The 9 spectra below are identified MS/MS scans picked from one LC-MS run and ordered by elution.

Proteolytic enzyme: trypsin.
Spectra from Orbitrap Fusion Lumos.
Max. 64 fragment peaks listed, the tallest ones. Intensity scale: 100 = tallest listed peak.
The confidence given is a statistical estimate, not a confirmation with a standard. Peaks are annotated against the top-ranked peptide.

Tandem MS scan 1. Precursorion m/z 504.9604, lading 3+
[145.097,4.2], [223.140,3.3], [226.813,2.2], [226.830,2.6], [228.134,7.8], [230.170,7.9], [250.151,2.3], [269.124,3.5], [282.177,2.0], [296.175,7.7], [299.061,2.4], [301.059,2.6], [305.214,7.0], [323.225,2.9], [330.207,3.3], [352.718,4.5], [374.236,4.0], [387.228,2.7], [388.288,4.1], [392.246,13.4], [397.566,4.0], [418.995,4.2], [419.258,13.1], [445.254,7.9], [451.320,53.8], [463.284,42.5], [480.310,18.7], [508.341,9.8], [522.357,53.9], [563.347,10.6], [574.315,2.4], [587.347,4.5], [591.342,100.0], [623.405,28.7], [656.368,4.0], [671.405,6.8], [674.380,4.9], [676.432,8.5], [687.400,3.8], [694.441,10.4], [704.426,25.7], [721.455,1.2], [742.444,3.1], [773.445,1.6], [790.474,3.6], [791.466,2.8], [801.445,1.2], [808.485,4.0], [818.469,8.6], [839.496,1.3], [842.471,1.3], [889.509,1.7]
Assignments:
305.214	intact tag
419.258	b_1
451.320	y_1
508.341	y_2
587.347	b_3
656.368	b_4-H2O
671.405	y_3
674.380	b_4
742.444	y_4
839.496	y_5
842.471	b_6
Best candidate: [TMTpro]-NPASPAYGK[TMTpro]
ID confidence: confident
Probably mixed in: [TMTpro]-SAQLNATAK[TMTpro] (3+), giving b_2 463.284, y_2 522.357, b_3 591.342, y_3 623.405, y_4 694.441, b_4 704.426, y_5 808.485, b_5 818.469, b_6 889.509

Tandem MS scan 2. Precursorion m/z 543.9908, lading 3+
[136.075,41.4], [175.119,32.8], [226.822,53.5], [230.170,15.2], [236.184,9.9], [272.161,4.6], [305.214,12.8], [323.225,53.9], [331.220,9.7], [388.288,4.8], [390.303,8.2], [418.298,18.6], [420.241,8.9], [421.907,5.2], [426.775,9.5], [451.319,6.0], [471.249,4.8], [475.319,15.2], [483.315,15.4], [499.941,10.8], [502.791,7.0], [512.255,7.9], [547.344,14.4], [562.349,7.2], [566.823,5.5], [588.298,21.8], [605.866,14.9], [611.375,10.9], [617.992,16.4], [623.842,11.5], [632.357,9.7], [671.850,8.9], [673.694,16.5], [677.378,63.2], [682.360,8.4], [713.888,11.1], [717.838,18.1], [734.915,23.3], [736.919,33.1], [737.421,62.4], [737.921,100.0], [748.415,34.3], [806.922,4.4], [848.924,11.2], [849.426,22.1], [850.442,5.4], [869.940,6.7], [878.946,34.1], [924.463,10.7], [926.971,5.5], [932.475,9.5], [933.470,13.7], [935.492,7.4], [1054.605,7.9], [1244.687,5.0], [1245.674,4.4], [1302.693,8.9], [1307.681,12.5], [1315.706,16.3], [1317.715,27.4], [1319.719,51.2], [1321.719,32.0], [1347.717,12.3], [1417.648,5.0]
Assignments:
136.075	Y immonium
175.119	y_1
305.214	intact tag
420.241	b_1
426.775	b_2^2
483.315	b_3^2
547.344	b_4^2
605.866	y_7^2
611.375	b_5^2
Best candidate: [TMTpro]-DK[TMTpro]LQQYAR
ID confidence: fairly confident

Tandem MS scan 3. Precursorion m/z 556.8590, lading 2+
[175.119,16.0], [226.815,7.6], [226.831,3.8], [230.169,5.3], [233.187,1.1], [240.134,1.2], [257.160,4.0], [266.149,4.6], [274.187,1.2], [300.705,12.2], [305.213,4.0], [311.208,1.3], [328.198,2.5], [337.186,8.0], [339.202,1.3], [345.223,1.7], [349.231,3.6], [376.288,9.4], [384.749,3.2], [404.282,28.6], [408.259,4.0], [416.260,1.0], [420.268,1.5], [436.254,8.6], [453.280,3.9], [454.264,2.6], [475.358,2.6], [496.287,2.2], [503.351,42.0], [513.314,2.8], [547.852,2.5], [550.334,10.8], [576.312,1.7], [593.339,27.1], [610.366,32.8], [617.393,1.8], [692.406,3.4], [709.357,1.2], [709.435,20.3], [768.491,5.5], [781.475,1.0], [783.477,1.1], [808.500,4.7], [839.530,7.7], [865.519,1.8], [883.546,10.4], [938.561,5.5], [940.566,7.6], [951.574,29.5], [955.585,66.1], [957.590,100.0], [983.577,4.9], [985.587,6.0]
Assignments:
175.119	y_1
240.134	internal PAA
257.160	y_5^2
266.149	internal PPA
274.187	y_2
305.213	intact tag
328.198	y_3-NH3
337.186	internal PPAA
339.202	internal PAAV
345.223	y_3
376.288	a_1
404.282	b_1
416.260	y_4
436.254	internal PPAAV
475.358	a_2
496.287	y_5-NH3
503.351	b_2
513.314	y_5
547.852	parent-H2O^2
593.339	y_6-NH3
610.366	y_6
692.406	y_7-NH3
709.435	y_7
768.491	b_5
839.530	b_6
Best candidate: [TMTpro]-VVPPAAVR
ID confidence: confident

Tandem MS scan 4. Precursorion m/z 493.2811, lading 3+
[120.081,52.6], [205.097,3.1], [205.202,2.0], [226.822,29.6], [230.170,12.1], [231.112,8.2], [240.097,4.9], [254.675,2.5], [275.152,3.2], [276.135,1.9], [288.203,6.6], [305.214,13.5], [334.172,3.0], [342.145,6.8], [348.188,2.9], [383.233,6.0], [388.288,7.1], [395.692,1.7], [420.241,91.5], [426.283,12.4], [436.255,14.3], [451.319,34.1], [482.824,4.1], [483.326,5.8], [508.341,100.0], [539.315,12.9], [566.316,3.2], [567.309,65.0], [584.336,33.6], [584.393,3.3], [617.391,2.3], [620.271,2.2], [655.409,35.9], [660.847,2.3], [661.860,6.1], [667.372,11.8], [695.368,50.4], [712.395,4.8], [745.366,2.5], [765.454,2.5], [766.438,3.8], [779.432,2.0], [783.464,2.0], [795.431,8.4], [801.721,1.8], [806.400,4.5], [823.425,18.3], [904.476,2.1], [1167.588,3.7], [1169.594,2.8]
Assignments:
120.081	F immonium
205.097	internal FG
254.675	y_2^2
276.135	internal FQ
305.214	intact tag
420.241	b_1
451.319	y_1
508.341	y_2
539.315	a_2
567.309	b_2
655.409	y_3
667.372	a_3
695.368	b_3
765.454	y_4-H2O
766.438	y_4-NH3
783.464	y_4
795.431	a_4
806.400	b_4-NH3
823.425	b_4
Best candidate: [TMTpro]-DFQQFGK[TMTpro]
ID confidence: confident

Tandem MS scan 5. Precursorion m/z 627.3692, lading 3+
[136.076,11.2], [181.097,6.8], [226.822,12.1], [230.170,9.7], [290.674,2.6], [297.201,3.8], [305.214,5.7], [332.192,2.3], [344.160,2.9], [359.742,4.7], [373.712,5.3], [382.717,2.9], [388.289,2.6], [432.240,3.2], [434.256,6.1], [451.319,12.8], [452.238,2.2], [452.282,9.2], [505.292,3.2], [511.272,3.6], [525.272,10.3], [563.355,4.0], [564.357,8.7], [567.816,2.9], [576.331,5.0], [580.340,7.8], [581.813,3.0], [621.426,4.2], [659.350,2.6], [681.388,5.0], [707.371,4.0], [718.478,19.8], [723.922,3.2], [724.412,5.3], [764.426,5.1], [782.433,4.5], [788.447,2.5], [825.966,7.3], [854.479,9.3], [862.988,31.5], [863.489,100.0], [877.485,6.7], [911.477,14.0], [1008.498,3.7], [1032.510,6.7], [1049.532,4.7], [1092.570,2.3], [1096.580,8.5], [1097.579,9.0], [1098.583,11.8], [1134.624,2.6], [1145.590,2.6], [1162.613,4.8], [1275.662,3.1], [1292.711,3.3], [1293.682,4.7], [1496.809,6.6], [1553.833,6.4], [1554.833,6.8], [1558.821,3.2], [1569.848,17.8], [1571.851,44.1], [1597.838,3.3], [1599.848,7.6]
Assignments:
305.214	intact tag
359.742	y_4^2
432.240	b_5^2
434.256	b_1
451.319	y_1
452.238	b_6-NH3^2
505.292	b_2
525.272	b_7^2
576.331	b_3
581.813	b_8^2
621.426	y_3
707.371	b_4
718.478	y_4
723.922	y_11^2
1032.510	b_7-NH3
1049.532	b_7
1134.624	a_8
1145.590	b_8-NH3
1162.613	b_8
Best candidate: [TMTpro]-EAAMRGEIPGLK[TMTpro]
ID confidence: confident

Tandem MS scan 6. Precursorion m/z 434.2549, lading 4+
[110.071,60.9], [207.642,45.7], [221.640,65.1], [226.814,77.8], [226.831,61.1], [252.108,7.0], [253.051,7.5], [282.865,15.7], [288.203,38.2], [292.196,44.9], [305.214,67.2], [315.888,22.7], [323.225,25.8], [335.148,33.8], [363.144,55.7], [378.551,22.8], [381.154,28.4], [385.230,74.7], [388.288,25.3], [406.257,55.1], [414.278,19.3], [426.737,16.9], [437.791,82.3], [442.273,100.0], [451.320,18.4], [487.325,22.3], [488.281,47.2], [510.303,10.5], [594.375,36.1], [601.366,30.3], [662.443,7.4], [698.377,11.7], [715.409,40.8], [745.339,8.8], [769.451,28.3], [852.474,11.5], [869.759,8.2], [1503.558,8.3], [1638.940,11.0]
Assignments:
110.071	H immonium
221.640	b_1^2
252.108	internal HN
288.203	y_2
305.214	intact tag
378.551	b_7^3
385.230	b_4^2
414.278	a_1
426.737	y_7^2
442.273	b_1
488.281	y_4
510.303	b_6^2
601.366	y_5
698.377	y_6-NH3
715.409	y_6
769.451	b_4
852.474	y_7
Best candidate: [TMTpro]-HIVDIHNLAELR
ID confidence: confident

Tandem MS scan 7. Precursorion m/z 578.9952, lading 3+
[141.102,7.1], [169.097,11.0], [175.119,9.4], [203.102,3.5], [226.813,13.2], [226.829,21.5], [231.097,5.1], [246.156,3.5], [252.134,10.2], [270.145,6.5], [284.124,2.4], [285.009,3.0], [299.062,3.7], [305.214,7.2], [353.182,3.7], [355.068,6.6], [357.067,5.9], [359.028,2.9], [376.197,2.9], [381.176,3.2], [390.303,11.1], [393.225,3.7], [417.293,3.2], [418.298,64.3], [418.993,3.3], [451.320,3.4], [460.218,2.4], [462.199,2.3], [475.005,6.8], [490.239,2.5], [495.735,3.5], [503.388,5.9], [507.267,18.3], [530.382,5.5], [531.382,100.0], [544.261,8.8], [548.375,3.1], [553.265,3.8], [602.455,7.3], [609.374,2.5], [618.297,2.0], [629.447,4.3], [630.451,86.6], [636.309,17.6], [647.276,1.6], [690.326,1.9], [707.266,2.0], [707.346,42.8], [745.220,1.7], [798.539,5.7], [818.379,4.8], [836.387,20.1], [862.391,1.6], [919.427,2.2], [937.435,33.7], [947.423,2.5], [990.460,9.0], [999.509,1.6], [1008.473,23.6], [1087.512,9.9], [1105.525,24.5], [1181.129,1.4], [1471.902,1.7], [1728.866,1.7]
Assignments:
141.102	internal PA-CO
169.097	internal PA
175.119	y_1
203.102	internal TE-CO
231.097	internal TE
246.156	y_2
252.134	internal PAT-H2O
270.145	internal PAT
305.214	intact tag
376.197	y_3-NH3
390.303	a_1
393.225	y_3
418.298	b_1
460.218	y_8-H2O^2
462.199	internal AENF
490.239	y_4-NH3
495.735	y_9-H2O^2
503.388	a_2
507.267	y_4
531.382	b_2
544.261	y_10-H2O^2
553.265	y_10^2
602.455	a_3
618.297	y_5-H2O
630.451	b_3
636.309	y_5
690.326	y_6-NH3
707.346	y_6
798.539	b_5
818.379	y_7-H2O
836.387	y_7
919.427	y_8-H2O
937.435	y_8
990.460	y_9-H2O
1008.473	y_9
1087.512	y_10-H2O
1105.525	y_10
Best candidate: [TMTpro]-IIVPATEAENFAR
ID confidence: confident

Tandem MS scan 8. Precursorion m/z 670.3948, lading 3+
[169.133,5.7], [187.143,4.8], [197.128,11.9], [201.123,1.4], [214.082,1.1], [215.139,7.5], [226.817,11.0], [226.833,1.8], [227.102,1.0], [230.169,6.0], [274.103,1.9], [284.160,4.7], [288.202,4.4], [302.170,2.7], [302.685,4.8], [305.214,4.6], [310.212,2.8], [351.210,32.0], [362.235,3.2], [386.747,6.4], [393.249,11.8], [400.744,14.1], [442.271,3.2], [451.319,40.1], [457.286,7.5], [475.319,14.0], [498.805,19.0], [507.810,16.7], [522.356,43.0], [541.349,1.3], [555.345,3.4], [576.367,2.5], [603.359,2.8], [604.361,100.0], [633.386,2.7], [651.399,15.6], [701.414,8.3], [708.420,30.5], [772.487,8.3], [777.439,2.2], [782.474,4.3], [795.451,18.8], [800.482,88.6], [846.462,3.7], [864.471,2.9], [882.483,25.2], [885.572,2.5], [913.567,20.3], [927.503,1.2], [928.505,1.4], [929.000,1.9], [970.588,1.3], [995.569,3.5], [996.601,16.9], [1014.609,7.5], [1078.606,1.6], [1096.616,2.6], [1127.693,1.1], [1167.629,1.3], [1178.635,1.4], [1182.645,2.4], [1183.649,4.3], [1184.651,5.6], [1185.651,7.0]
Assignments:
169.133	internal PV-CO
187.143	internal IT-CO
197.128	internal PV
201.123	internal LS
215.139	internal IT
227.102	internal EP
274.103	internal SGE
284.160	internal TLS-H2O
302.170	internal TLS
305.214	intact tag
310.212	internal PVI
362.235	b_1
451.319	y_1
475.319	b_2
522.356	y_2
576.367	a_3
604.361	b_3
633.386	y_3-H2O
651.399	y_3
701.414	b_4
708.420	y_4
772.487	a_5
777.439	y_5-H2O
782.474	b_5-H2O
795.451	y_5
800.482	b_5
864.471	y_6-H2O
882.483	y_6
885.572	a_6
913.567	b_6
995.569	y_7
996.601	b_7-H2O
1014.609	b_7
1078.606	y_8-H2O
1096.616	y_8
1127.693	b_8
Best candidate: [TMTpro]-GIEPVITLSSGEAK[TMTpro]
ID confidence: confident

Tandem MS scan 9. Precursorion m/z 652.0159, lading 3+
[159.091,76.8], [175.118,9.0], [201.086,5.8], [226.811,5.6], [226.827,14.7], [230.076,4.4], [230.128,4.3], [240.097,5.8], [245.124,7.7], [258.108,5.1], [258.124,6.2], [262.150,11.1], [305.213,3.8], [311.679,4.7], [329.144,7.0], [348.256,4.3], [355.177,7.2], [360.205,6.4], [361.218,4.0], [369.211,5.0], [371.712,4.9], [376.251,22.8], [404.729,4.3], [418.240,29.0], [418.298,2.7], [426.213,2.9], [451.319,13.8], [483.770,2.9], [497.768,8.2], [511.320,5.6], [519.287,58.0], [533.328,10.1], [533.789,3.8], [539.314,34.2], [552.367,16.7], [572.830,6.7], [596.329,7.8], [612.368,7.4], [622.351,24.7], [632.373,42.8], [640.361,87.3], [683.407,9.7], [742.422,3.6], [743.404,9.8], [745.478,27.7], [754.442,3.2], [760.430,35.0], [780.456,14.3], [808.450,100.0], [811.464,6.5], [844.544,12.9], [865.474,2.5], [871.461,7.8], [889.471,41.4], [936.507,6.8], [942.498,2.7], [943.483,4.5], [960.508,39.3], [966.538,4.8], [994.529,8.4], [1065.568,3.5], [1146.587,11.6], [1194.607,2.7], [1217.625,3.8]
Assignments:
159.091	W immonium
175.118	y_1
201.086	internal AE
230.128	internal AW-CO
240.097	internal EQ-H2O
245.124	y_2-NH3
258.108	internal EQ
258.124	internal AW
262.150	y_2
305.213	intact tag
329.144	internal AEQ
348.256	a_1
355.177	internal PAW
361.218	y_3
371.712	y_7-H2O^2
376.251	b_1
418.240	y_4
426.213	internal PAWA
511.320	a_2
519.287	y_5
539.314	b_2
612.368	a_3
622.351	b_3-H2O
632.373	y_6
640.361	b_3
742.422	y_7-H2O
743.404	y_7-NH3
760.430	y_7
780.456	a_5
808.450	b_5
871.461	y_8-H2O
889.471	y_8
942.498	y_9-H2O
943.483	y_9-NH3
960.508	y_9
966.538	a_6
994.529	b_6
1065.568	b_7
1146.587	y_10
1194.607	b_8
1217.625	y_11
Best candidate: [TMTpro]-AYTPAWAEQITGVSR
ID confidence: confident